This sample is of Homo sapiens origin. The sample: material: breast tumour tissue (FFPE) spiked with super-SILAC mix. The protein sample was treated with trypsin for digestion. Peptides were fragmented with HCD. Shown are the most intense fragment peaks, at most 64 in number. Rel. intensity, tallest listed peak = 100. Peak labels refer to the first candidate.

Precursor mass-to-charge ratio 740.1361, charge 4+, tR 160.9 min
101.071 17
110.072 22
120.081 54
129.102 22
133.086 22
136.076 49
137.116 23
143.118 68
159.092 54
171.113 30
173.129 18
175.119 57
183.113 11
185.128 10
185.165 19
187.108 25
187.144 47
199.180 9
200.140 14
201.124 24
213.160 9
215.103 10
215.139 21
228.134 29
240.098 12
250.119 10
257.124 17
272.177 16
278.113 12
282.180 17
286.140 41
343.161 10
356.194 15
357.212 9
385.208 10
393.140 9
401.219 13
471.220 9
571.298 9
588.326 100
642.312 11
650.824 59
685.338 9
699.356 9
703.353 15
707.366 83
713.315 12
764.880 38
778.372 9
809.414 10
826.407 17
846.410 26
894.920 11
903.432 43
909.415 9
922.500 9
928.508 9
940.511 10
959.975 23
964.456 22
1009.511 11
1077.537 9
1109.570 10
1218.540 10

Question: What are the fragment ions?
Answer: 175.119: y1 | 588.326: y4 | 703.353: y5 | 650.824: y10(2+) | 707.366: y11(2+) | 764.880: y12(2+) | 846.410: y13(2+) | 903.432: y14(2+) | 959.975: y15(2+) | 1009.511: y16(2+) | 1109.570: y18(2+) | 171.113: b2 | 286.140: b3 | 385.208: b4 | 940.511: b9 | 571.298: y4-NH3 | 642.312: y10-NH3(2+) | 894.920: y14-NH3(2+) | 809.414: b8-H2O | 922.500: b9-H2O | 143.118: a2 | 357.212: a4 | 173.129: int SL-CO | 183.113: int SL-H2O | 185.165: int LV-CO | 187.108: int VS | 200.140: int VQ-CO | 201.124: int SL | 213.160: int LV | 215.103: int DV | 228.134: int VQ | 250.119: int NY-CO | 257.124: int QQ | 278.113: int NY | 343.161: int DVQ | 356.194: int VQQ | 393.140: int NYD | 471.220: int DVQQ | 101.071: imm Q | 110.072: imm H | 136.076: imm Y

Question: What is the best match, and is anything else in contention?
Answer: GIDVQQVSLVINYDLPTNREN(+0.98)YIHR (fairly confident)

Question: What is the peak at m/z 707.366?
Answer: m/z 707.366 corresponds to y11(2+), i.e. the last 11 residues (LPTNRENYIHR), charge 2+.